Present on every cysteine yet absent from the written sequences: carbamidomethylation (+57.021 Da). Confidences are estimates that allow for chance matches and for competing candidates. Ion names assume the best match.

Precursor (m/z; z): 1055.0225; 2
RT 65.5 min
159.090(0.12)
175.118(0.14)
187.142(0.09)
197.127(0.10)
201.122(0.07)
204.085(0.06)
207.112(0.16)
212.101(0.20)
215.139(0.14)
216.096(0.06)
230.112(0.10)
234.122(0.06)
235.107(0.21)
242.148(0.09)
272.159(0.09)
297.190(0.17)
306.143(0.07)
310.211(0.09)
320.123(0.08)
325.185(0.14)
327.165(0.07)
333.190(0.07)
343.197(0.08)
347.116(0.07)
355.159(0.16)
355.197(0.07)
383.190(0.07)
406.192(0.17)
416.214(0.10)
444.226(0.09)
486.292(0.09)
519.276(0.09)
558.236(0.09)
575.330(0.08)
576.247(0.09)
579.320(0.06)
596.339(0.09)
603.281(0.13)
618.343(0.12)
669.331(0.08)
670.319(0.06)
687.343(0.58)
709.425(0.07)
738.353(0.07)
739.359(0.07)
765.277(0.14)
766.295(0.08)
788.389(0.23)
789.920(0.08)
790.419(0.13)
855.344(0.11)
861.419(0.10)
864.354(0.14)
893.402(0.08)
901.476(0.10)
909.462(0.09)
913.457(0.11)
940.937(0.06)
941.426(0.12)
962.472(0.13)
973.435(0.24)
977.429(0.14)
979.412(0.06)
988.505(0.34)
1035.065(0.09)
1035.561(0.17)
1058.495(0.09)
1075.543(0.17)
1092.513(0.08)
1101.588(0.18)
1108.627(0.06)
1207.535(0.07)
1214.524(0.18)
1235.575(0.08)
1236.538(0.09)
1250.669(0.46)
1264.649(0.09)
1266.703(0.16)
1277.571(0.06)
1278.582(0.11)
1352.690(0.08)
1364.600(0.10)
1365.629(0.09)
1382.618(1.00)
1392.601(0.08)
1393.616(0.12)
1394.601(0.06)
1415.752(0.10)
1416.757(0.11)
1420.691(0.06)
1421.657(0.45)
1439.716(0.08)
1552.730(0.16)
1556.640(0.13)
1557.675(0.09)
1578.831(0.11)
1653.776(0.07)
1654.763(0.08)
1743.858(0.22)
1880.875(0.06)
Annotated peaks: {"a2": 187.142, "b2-H2O": 197.127, "internal-AGT-H2O": 212.101, "b2": 215.139, "internal-AGT": 230.112, "internal-TGL": 272.159, "b3-H2O": 310.211, "internal-TLQ-H2O": 325.185, "internal-PAGT": 327.165, "internal-TLQ": 343.197, "y4": 406.192, "y5": 519.276, "b6-H2O": 596.339, "y6": 618.343, "b7-H2O": 709.425, "y14-H2O++": 739.359, "y8": 893.402, "y11": 1214.524, "y13-H2O": 1364.600, "y13": 1382.618, "y15": 1552.730, "y16": 1653.776}
ID: LTLQTGLPAGTYCDVISGDK 90%
Theoretical neutral mass: 2108.0460 Da | Precursor error: -7.4 ppm | Matched intensity: 26% | Precursor neutral mass: 2108.030 Da | Peptide ends: one end was not made by the enzyme

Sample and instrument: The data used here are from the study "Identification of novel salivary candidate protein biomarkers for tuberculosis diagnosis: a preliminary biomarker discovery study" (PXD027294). Source species: Homo sapiens. Saliva from people presenting with symptoms suggestive of tuberculosis was profiled by label-free shotgun proteomics to find candidate diagnostic protein biomarkers. Eleven confirmed TB cases were age-matched with eleven patients with other respiratory diseases, and pooled TB and non-TB samples were also run. Sample details: material: saliva. The sample was digested using trypsin. Setup: Q Exactive, HCD.